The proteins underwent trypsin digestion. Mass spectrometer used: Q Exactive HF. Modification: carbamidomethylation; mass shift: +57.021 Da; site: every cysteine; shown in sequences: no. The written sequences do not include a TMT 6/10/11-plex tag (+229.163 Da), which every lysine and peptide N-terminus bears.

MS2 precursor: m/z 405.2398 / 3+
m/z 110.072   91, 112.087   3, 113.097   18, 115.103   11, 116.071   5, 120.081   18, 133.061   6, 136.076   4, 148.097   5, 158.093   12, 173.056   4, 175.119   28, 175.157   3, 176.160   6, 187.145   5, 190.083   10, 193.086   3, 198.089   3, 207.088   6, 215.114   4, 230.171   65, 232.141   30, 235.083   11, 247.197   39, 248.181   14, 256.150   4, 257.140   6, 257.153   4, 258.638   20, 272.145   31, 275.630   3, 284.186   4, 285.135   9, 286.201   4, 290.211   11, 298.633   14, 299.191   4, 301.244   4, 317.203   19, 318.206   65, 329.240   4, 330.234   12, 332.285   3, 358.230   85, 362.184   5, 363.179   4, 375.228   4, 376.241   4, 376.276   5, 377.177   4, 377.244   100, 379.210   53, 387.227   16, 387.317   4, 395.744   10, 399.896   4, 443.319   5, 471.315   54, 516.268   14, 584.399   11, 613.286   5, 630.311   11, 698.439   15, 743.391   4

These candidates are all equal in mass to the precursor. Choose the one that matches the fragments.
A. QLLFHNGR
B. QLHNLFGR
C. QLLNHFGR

C
Totals of matched b and y ions: 7 for A, 6 for B and 11 for C.

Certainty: 99%
Fragment ions:
110.072: imm H
112.087: imm R-NH3
120.081: imm F
158.093: y1-NH3+
175.119: y1+
215.114: y2-NH3+
230.171: intact tag
232.141: y2+
257.140: internal HF-CO
258.638: y4++
285.135: internal HF
330.234: a1+
358.230: b1+
362.184: y3-NH3+
379.210: y3+
443.319: a2+
471.315: b2+
516.268: y4+
584.399: b3+
613.286: y5-NH3+
630.311: y5+
698.439: b4+
743.391: y6+